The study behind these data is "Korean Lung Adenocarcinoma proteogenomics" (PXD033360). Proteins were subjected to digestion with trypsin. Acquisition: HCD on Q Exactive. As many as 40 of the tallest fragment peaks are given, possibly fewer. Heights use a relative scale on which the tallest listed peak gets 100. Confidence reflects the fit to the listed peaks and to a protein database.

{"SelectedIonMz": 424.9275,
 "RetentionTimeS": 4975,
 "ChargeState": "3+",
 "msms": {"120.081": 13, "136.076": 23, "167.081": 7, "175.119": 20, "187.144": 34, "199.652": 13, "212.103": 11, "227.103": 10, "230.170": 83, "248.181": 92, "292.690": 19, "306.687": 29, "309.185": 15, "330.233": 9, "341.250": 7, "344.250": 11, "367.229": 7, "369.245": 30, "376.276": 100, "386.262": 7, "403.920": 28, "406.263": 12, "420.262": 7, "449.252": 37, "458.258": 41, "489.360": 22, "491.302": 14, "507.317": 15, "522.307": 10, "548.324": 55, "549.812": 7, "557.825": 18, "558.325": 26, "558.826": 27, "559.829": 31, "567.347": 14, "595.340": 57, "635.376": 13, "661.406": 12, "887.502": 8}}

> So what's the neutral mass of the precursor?
In daltons, 1271.761, from (m/z − 1.00728) × 3.

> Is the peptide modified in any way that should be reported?
Yes. To be listed: a TMT 6/10/11-plex tag on the N-terminus and a TMT 6/10/11-plex tag on K7.

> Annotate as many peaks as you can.
y1 376.276 | y2 491.302 | y3 548.324 | y4 661.406 | y6 887.502 | b3²⁺ 306.687 | b6²⁺ 449.252 | b3-NH3 595.340 | cleaved tag 230.170

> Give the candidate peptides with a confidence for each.
[TMT6plex]-RPEIGDK[TMT6plex], 0.98

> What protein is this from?
DNA-directed RNA polymerase III subunit RPC2 (POLR3B, Q9NW08), residues 890 to 896.

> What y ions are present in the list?
y1, y2, y3, y4 and y6.